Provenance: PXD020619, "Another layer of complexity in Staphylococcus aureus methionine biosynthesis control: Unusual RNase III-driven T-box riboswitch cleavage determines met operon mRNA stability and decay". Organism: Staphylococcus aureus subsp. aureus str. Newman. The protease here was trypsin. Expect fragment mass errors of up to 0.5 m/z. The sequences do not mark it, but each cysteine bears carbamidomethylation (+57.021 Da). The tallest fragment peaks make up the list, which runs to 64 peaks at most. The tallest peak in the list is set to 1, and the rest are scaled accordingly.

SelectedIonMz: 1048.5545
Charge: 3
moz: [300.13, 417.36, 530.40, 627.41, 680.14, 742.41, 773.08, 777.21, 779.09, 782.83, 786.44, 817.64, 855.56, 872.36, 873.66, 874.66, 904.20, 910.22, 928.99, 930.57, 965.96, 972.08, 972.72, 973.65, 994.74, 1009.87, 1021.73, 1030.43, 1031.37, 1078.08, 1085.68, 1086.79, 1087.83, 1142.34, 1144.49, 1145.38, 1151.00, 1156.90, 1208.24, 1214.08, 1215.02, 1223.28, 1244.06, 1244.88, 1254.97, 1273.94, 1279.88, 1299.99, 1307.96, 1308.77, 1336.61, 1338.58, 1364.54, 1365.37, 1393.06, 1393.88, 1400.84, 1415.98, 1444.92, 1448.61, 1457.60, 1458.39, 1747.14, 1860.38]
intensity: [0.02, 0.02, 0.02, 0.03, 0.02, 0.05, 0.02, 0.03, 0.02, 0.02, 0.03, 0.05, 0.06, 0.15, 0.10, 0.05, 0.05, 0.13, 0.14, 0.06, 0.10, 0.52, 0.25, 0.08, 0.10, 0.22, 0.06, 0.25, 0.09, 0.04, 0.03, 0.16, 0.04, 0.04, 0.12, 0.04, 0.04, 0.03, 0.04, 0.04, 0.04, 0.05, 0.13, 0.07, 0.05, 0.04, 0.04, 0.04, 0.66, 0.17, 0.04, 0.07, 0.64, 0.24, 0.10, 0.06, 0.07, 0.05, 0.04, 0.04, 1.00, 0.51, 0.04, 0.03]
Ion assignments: 417.36 is y(4), 530.40 is y(5), 972.72 is y(9), 1085.68 is y(10), 1415.98 is y(25) 2+, 817.64 is b(14) 2+, 873.66 is b(15) 2+, 930.57 is b(16) 2+, 994.74 is b(17) 2+, 1030.43 is b(18) 2+, 1086.79 is b(19) 2+, 1144.49 is b(20) 2+, 1208.24 is b(21) 2+, 1244.06 is b(22) 2+, 1307.96 is b(23) 2+, 872.36 is b(23) 3+, 1364.54 is b(24) 2+, 910.22 is b(24) 3+, 1393.06 is b(25) 2+, 928.99 is b(25) 3+, 1457.60 is b(26) 2+, 972.08 is b(26) 3+, 1009.87 is b(27) 3+, 965.96 is b(26)-H2O 3+, 973.65 is y(9) 13C
Match: LSLGVENYEDIERDIIQALDKAQIGEIV - near certain
Calculated monoisotopic mass: 3142.6398 Da; Matched intensity: 68%; Bond coverage: 15 of 27; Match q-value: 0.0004; Source protein: homocysteine desulfhydrase (NWMN_0351, A0A0H3KEB2); Position in protein: 340-367; Species: Staphylococcus aureus; Neutral mass: 3142.642 Da